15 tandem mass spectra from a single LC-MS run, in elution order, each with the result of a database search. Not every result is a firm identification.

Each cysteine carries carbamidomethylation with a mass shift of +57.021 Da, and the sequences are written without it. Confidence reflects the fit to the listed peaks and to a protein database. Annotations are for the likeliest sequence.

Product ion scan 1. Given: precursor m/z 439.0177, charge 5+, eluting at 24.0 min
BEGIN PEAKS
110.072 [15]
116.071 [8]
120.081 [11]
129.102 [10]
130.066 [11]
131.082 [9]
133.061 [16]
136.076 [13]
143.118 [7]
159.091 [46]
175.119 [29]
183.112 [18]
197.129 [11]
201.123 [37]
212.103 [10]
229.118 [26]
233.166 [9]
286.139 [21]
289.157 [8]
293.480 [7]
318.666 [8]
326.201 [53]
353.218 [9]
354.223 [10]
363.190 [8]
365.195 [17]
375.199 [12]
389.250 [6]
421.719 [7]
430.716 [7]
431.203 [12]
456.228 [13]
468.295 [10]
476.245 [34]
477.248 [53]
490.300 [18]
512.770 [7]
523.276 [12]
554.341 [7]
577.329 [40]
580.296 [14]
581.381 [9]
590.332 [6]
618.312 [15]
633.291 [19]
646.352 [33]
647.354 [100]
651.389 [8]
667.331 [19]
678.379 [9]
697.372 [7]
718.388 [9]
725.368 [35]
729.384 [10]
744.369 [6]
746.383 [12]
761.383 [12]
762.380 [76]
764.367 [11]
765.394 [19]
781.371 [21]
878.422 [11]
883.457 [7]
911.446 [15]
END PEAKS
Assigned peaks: {"Imm-W": 159.091, "b_7": 725.368, "y_1": 175.119, "y_7": 781.371, "y_6": 667.331, "b_8": 911.446, "Imm-H": 110.072, "y_5": 580.296, "b_8++": 456.228, "y_4": 523.276, "y_8-NH3++": 431.203, "y_8": 878.422, "b_7++": 363.190, "b_6-H2O++": 318.666, "b_9++": 512.770, "y_8+++": 293.480, "a_8": 883.457, "y_8-H2O++": 430.716, "a_7": 697.372}
ID: TRHTASAWLMSAPNSGPHNR
Certainty: 99%
Intensity explained: 25% | Backbone bonds with an ion: 9 of 19 | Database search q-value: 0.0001 | Protein: N-acetylmuramoyl-L-alanine amidase (PGLYRP2, Q96PD5)

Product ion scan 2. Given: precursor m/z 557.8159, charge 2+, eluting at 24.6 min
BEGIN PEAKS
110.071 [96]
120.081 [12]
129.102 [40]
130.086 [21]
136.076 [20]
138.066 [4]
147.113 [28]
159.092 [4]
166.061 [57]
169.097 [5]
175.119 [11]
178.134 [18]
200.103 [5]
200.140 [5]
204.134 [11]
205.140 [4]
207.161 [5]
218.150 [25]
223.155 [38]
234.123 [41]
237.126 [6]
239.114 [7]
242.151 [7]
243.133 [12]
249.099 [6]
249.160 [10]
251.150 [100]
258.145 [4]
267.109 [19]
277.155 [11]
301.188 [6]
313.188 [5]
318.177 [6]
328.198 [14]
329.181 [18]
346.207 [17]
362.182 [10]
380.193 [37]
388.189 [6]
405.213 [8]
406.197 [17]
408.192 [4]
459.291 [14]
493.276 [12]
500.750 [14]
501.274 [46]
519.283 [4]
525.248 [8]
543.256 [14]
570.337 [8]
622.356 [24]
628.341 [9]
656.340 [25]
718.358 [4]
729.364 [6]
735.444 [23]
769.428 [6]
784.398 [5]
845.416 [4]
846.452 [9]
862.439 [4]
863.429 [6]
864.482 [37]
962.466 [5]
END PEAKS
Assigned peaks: {"b_2": 251.150, "Imm-H": 110.071, "y_8++": 501.274, "y_1-H2O": 129.102, "a_2": 223.155, "y_7": 864.482, "b_3": 380.193, "y_1": 147.113, "b_5": 656.340, "y_2": 218.150, "y_5": 622.356, "y_6": 735.444, "y_1-NH3": 130.086, "Imm-Y": 136.076, "int HE": 267.109, "y_3-NH3": 329.181, "int EIY": 406.197, "y_3": 346.207, "y_4": 459.291, "y_3-H2O": 328.198, "int HEIY": 543.256, "int EI": 243.133, "b_4": 493.276, "int IY": 277.155, "int IY-CO": 249.160, "b_3-H2O": 362.182, "a_5": 628.341, "int YIQ": 405.213, "int IQ": 242.151, "int HE-CO": 239.114, "int HE-H2O": 249.099, "b_6": 769.428, "int EIY-H2O": 388.189, "int IQA": 313.188, "int QA": 200.103, "y_2-H2O": 200.140, "int EIYI": 519.283}
ID: LHEIYIQAK
Certainty: 99%
Intensity explained: 75% | Backbone bonds with an ion: 8 of 8 | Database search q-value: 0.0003 | Protein: Protocadherin gamma-C3 (PCDHGC3, Q9UN70)

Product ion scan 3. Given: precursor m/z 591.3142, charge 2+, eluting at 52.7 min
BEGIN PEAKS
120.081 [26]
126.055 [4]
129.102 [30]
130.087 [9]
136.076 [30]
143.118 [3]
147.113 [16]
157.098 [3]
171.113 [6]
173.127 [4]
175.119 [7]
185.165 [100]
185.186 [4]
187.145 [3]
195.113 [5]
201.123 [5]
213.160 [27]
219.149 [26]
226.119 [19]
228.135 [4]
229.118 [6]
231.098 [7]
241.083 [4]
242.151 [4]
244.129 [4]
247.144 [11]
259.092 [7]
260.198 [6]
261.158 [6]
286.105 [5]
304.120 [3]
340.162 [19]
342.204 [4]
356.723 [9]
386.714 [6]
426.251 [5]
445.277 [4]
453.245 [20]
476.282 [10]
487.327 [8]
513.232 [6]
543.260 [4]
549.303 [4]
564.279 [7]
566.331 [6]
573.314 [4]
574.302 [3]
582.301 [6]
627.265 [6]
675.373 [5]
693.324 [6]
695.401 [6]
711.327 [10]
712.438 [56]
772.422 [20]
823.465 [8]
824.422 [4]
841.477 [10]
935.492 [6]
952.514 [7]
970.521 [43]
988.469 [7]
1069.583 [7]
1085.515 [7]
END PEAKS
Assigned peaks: {"y_1-H2O": 129.102, "Imm-Y": 136.076, "a_2": 219.149, "Imm-F": 120.081, "y_7": 772.422, "y_1": 147.113, "b_2": 247.144, "y_1-NH3": 130.087, "y_7++": 386.714, "int PTENA": 513.232, "y_2": 260.198, "y_8": 935.492, "y_6": 675.373, "y_4": 445.277}
ID: VFYPTENALK
Certainty: 99%
Intensity explained: 28% | Backbone bonds with an ion: 6 of 9 | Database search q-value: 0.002 | Protein: N-acetyllactosaminide beta-1,6-N-acetylglucosaminyl-transferase (GCNT2, Q8N0V5)

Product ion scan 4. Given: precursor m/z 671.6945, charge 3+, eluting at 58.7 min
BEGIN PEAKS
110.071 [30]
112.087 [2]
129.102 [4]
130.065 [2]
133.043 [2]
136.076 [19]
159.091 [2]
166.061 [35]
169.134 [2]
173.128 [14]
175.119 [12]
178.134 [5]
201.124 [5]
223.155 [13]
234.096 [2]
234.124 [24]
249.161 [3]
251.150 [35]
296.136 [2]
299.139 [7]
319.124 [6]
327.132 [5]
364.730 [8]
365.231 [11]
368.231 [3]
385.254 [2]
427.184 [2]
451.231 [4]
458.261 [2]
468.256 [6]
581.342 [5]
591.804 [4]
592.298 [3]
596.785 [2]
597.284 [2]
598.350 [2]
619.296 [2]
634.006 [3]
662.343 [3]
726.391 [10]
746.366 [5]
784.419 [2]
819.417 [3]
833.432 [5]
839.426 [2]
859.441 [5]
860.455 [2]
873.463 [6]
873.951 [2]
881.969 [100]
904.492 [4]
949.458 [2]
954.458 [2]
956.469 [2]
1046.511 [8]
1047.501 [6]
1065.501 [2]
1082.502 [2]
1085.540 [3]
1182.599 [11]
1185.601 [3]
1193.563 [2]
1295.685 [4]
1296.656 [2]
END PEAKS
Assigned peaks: {"y_16++": 881.969, "b_2": 251.150, "Imm-H": 110.071, "a_2": 223.155, "y_1": 175.119, "y_11": 1182.599, "y_13++": 726.391, "y_16-NH3++": 873.463, "int PVDR": 468.256, "y_8": 859.441, "int PVDRL": 581.342, "y_7": 746.366, "y_15++": 833.432, "y_11++": 591.804, "y_12": 1295.685, "y_10": 1085.540, "y_3-NH3": 368.231, "Imm-R-NH3": 112.087, "Imm-C(cam)": 133.043, "y_3": 385.254}
ID: IHPVDRLPPELGSGCPLR
Certainty: 99%
Intensity explained: 53% | Backbone bonds with an ion: 10 of 17 | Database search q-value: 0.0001 | Protein: FRAS1-related extracellular matrix protein 2 (FREM2, Q5SZK8)

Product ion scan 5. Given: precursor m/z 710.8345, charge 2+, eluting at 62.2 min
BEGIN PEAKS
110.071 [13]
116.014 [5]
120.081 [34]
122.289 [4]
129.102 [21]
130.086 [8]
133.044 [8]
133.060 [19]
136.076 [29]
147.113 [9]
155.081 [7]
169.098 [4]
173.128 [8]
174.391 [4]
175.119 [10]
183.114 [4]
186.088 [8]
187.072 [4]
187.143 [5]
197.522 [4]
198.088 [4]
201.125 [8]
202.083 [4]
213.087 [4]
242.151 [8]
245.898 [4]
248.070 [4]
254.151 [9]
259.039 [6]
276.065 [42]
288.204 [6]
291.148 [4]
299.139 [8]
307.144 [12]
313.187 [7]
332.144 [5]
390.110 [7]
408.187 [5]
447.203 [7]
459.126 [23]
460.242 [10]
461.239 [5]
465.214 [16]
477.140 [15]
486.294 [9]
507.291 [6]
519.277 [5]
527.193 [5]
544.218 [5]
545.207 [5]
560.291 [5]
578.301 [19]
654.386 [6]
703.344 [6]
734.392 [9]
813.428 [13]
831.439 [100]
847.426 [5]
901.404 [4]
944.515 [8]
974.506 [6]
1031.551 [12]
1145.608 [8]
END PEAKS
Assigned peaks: {"y_8": 831.439, "b_2": 276.065, "b_4-H2O": 459.126, "y_1-H2O": 129.102, "y_5": 578.301, "y_4": 465.214, "b_4": 477.140, "y_8-H2O": 813.428, "y_10": 1031.551, "y_2": 307.144, "y_1": 147.113, "int PGV": 254.151, "y_7": 734.392, "Imm-C(cam)": 133.044, "y_9": 944.515, "y_1-NH3": 130.086, "int SL-CO": 173.128, "int SL": 201.125, "y_11": 1145.608, "int PG": 155.081, "b_3": 390.110, "y_4-H2O": 447.203, "y_5-H2O": 560.291, "y_3": 408.187, "a_2": 248.070, "int NS": 202.083, "int SL-H2O": 183.114}
ID: DCNSLPGVLGTCK
Certainty: 99%
Intensity explained: 59% | Backbone bonds with an ion: 10 of 12 | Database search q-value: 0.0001 | Protein: Ephrin type-A receptor 7 (EPHA7, Q15375)

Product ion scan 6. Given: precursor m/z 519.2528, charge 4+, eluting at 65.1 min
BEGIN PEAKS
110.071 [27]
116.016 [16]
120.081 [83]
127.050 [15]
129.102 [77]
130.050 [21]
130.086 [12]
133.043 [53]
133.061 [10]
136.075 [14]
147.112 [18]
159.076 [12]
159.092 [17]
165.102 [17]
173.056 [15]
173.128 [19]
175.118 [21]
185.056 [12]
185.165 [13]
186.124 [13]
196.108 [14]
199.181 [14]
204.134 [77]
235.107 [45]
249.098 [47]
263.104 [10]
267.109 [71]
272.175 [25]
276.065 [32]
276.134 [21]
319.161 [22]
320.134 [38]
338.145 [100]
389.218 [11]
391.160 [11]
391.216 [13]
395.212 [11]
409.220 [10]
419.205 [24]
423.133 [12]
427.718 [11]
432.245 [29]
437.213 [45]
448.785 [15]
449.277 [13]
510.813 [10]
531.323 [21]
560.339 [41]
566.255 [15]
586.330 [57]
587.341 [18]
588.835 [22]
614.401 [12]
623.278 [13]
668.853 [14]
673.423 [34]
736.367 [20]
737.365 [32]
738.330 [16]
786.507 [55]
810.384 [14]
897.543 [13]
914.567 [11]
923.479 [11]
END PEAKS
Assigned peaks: {"b_3": 338.145, "Imm-F": 120.081, "y_1-H2O": 129.102, "y_2": 204.134, "b_2": 267.109, "y_7": 786.507, "Imm-C(cam)": 133.043, "b_2-H2O": 249.098, "b_4": 437.213, "int DF-CO": 235.107, "y_5": 560.339, "b_3-H2O": 320.134, "y_6": 673.423, "int DC": 276.065, "y_4": 432.245, "Imm-H": 110.071, "b_4-H2O": 419.205, "y_10++": 588.835, "y_3": 319.161, "int FQ": 276.134, "y_9++": 531.323, "y_1": 147.112, "int GD": 173.056, "y_8-H2O++": 448.785, "b_5": 566.255, "y_11++": 668.853, "y_14-H2O++": 810.384, "y_2-H2O": 186.124, "y_8-NH3++": 449.277, "y_8-NH3": 897.543, "b_6": 623.278, "int CDF": 423.133, "y_1-NH3": 130.086, "int DFQ": 391.160, "int FQL": 389.218, "y_8": 914.567, "a_4": 409.220, "int DF": 263.104}
ID: EHAVEGDCDFQLLKLDGK
Certainty: 99%
Intensity explained: 72% | Backbone bonds with an ion: 16 of 17 | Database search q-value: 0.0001 | Protein: Alpha-2-HS-glycoprotein (AHSG, P02765)

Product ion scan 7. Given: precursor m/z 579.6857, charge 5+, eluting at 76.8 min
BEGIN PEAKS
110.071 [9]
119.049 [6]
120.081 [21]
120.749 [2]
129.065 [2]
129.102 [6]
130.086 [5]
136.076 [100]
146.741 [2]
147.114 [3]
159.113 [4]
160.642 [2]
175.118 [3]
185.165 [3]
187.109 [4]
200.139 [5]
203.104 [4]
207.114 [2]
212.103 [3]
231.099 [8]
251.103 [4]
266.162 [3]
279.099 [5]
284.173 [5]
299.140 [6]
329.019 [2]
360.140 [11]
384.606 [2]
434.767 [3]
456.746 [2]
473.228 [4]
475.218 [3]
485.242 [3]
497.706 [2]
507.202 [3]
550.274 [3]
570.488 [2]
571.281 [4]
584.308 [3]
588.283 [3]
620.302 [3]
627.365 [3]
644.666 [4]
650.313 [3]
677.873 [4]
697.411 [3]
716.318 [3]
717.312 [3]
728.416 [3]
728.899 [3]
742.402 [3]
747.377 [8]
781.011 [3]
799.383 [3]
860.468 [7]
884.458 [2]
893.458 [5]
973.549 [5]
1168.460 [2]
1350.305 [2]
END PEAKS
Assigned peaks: {"Imm-Y": 136.076, "Imm-F": 120.081, "b_3": 360.140, "Imm-H": 110.071, "b_2": 231.099, "y_1-H2O": 129.102, "y_2": 284.173, "y_1-NH3": 130.086, "int YD": 279.099, "y_16++": 893.458, "a_2": 203.104, "int YD-CO": 251.103, "y_12++": 677.873, "b_4": 473.228, "y_6": 742.402, "y_1": 147.114, "b_5": 620.302, "y_5": 627.365, "y_2-H2O": 266.162, "y_13++": 728.416, "y_16-H2O++": 884.458}
ID: TEEIFYYYDTNTGKEGKLDIVMHK
Certainty: 90%
Intensity explained: 63% | Backbone bonds with an ion: 11 of 23 | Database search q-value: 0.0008 | Protein: Olfactomedin-4 (OLFM4, Q6UX06)

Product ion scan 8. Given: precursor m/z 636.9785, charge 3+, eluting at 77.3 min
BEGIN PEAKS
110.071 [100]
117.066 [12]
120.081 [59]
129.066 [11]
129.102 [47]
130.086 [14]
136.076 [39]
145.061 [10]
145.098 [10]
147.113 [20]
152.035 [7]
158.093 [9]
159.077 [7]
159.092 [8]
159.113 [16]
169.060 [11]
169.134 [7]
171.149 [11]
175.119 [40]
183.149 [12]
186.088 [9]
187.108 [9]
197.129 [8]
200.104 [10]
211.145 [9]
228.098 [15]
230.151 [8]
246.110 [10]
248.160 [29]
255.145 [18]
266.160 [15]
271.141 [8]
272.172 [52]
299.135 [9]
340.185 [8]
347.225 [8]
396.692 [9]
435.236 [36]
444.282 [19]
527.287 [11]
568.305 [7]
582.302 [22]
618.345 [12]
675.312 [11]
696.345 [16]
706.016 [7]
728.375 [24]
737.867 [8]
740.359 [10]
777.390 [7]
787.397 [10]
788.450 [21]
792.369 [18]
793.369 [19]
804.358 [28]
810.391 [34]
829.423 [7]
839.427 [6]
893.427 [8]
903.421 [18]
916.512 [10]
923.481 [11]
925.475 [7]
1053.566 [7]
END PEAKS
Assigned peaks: {"y_1": 175.119, "y_3": 435.236, "b_6": 804.358, "y_6-CH4SO": 728.375, "y_6": 792.369, "b_7": 903.421, "b_5": 675.312, "b_6-CH4SO": 740.359, "y_6++": 396.692, "y_1-NH3": 158.093, "y_7": 893.427, "y_7-CH4SO": 829.423, "b_7-CH4SO": 839.427}
ID: M[+15.9949]REIEEVLTPEMLM[+15.9949]R
Certainty: 60%
Lower-ranked matches: M[+15.9949]REIEEVLTPEM[+15.9949]LMR, 40%
Protein: Kallistatin (SERPINA4, P29622)

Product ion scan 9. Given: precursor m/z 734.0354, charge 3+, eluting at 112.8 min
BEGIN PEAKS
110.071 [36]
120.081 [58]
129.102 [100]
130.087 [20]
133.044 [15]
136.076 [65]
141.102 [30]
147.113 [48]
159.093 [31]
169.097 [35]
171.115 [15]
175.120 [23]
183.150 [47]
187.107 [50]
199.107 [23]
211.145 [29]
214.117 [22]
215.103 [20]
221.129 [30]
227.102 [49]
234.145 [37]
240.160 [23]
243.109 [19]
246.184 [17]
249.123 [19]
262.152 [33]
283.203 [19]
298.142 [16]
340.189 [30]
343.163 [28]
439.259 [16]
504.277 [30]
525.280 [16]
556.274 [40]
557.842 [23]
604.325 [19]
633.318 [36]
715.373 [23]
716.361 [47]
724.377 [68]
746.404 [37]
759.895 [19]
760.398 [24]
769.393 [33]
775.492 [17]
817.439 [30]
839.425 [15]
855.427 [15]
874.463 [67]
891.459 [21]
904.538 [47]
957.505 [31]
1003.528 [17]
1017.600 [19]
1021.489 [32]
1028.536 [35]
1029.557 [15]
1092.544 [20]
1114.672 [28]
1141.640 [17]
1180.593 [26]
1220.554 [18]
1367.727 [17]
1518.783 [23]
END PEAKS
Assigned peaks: {"y_8": 874.463, "a_2": 187.107, "y_13++": 716.361, "b_5": 556.274, "y_6": 746.404, "y_5": 633.318, "y_10-CH4SO": 1028.536, "y_2": 262.152, "b_8": 769.393, "y_9": 1021.489, "y_9-CH4SO": 957.505, "y_7": 817.439, "int PEL": 340.189, "y_4": 504.277, "b_3": 343.163, "y_1": 175.120, "int AAA": 214.117, "y_10": 1092.544, "b_2": 215.103, "int APE": 298.142}
ID: DVQNVAAAPELAM[+15.9949]GALELESR
Certainty: 99%
Intensity explained: 34% | Backbone bonds with an ion: 13 of 20 | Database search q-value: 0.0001 | Protein: Sulfhydryl oxidase 1 (QSOX1, O00391)

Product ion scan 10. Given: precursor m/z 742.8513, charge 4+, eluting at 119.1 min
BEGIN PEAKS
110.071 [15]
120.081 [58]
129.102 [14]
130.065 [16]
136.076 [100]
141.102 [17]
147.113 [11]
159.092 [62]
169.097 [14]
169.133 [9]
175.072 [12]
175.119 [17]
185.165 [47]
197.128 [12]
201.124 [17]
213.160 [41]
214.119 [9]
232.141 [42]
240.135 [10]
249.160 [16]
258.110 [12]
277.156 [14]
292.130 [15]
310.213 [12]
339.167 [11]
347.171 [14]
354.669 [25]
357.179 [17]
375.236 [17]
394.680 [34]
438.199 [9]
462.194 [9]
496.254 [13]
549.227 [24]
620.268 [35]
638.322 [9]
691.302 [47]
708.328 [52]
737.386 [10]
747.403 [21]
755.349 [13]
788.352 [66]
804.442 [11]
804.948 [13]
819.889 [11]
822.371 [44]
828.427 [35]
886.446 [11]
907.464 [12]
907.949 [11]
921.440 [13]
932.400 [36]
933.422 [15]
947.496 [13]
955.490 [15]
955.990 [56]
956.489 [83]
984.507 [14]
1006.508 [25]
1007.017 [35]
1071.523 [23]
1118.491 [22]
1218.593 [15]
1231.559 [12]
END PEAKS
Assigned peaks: {"Imm-Y": 136.076, "y_8": 788.352, "Imm-W": 159.092, "Imm-F": 120.081, "int VL-CO": 185.165, "y_7": 691.302, "y_2": 232.141, "int VL": 213.160, "y_10": 932.400, "y_6": 620.268, "y_8++": 394.680, "y_5": 549.227, "b_11": 1071.523, "y_11": 1118.491, "y_1": 175.119, "int QEV": 357.179, "int PA-CO": 141.102, "b_12": 1218.593, "Imm-H": 110.071, "int YQ": 292.130, "y_3": 347.171, "int PA": 169.097, "b_14++": 755.349, "int QE": 258.110, "y_12": 1231.559, "int SS": 175.072, "b_15++": 819.889, "int QEV-H2O": 339.167, "b_9": 886.446, "int PAA": 240.135, "int VGG": 214.119, "y_4": 462.194, "y_9++": 438.199}
ID: FSSHVGGTLGQFYQEVLWGSPAASDDGR
Certainty: 99%
Intensity explained: 57% | Backbone bonds with an ion: 17 of 27 | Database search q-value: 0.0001 | Protein: Inter-alpha-trypsin inhibitor heavy chain H4 (ITIH4, Q14624)

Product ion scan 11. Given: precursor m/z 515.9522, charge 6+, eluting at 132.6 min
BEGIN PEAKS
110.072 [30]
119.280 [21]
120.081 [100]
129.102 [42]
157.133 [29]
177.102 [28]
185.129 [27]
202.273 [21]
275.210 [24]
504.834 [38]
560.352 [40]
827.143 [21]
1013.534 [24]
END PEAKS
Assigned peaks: {"Imm-F": 120.081, "y_1-H2O": 129.102, "y_10-NH3++": 560.352, "y_9++": 504.834, "Imm-H": 110.072, "a_2": 157.133, "b_2": 185.129, "y_2": 275.210}
ID: IADSKDHVFPVNDGFQALQGIIHSILKK
Certainty: 60%

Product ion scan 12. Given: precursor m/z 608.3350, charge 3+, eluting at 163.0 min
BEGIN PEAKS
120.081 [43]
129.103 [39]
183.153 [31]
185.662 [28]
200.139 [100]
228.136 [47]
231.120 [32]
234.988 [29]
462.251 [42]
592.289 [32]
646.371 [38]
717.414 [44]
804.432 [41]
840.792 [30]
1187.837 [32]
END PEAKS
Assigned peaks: {"a_2": 200.139, "b_2": 228.136, "y_7": 717.414, "Imm-F": 120.081, "y_4": 462.251, "y_8": 804.432, "y_6": 646.371}
ID: NIFFSPLSLSAALGMVR
Certainty: 90%
Intensity explained: 58% | Backbone bonds with an ion: 5 of 16 | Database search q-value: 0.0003 | Protein: Serpin B12 (SERPINB12, Q96P63)

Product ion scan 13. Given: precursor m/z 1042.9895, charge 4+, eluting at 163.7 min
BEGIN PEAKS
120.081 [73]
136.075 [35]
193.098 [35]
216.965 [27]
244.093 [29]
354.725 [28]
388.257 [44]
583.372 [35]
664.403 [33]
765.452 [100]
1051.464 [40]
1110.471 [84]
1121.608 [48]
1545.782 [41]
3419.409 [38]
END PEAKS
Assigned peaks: {"y_6": 765.452, "Imm-F": 120.081, "y_9": 1121.608, "y_3": 388.257, "y_13-NH3": 1545.782, "a_2": 193.098, "Imm-Y": 136.075, "y_5": 664.403, "int NE": 244.093}
ID: GYFNEELSEILSDPSDDTKGFFDPNTEENLTYLQLK
Certainty: 60%

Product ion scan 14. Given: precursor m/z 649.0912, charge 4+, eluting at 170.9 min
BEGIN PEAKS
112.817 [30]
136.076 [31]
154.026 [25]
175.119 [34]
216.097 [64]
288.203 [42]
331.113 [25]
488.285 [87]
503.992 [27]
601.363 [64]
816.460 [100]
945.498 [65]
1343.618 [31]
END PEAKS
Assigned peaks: {"y_7": 816.460, "y_4": 488.285, "y_8": 945.498, "y_5": 601.363, "int SQ": 216.097, "y_2": 288.203, "y_1": 175.119, "Imm-Y": 136.076}
ID: YSSQLSQVQSLITNVESQLAEIR
Certainty: 90%
Intensity explained: 78% | Backbone bonds with an ion: 6 of 22 | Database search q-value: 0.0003

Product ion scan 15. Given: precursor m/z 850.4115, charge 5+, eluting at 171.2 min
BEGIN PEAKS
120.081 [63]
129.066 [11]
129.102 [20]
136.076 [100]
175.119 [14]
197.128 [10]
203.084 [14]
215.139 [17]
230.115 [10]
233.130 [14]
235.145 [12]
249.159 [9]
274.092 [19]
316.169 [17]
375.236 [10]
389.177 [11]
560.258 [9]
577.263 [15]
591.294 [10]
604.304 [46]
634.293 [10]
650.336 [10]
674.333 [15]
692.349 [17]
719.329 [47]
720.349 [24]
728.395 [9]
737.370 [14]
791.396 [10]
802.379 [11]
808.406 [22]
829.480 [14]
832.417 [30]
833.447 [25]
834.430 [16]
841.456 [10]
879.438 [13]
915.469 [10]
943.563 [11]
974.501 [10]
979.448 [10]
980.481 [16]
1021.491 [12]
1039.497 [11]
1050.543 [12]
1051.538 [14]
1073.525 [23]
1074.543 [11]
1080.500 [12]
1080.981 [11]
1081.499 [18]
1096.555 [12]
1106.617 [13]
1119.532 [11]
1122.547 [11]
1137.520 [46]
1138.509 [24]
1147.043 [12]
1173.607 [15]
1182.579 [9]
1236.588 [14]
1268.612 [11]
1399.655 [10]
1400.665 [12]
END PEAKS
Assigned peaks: {"Imm-Y": 136.076, "Imm-F": 120.081, "y_7": 719.329, "y_11": 1137.520, "y_6": 604.304, "y_8": 832.417, "y_11-CH4SO": 1073.525, "b_6": 692.349, "int TL": 215.139, "b_3": 316.169, "b_6-H2O": 674.333, "int PSYTQ": 577.263, "y_12": 1236.588, "b_2": 203.084, "y_1": 175.119, "b_9-H2O": 1021.491, "y_10": 1080.500, "y_13 M+1": 1400.665, "b_11": 1268.612, "b_9": 1039.497, "y_3": 375.236, "int QT": 230.115, "y_9": 979.448, "b_5": 591.294, "y_13": 1399.655, "int TL-H2O": 197.128, "y_11-H2O++": 560.258}
ID: MALFQTPSYTQPYQGSSVTLSTEAFLYVGTM[+15.9949]LDGGDLSR
Certainty: 90%
Intensity explained: 55% | Backbone bonds with an ion: 16 of 38 | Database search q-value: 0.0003 | Protein: Uromodulin (UMOD, P07911)

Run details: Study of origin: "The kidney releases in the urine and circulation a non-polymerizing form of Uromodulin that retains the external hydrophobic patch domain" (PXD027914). Sample origin: Homo sapiens. The sample: material: urine; method: Orbitrap Exploris 480, FAIMS 3 compensation voltages, 180 min gradient. The protease here was trypsin. Fragmentation = HCD.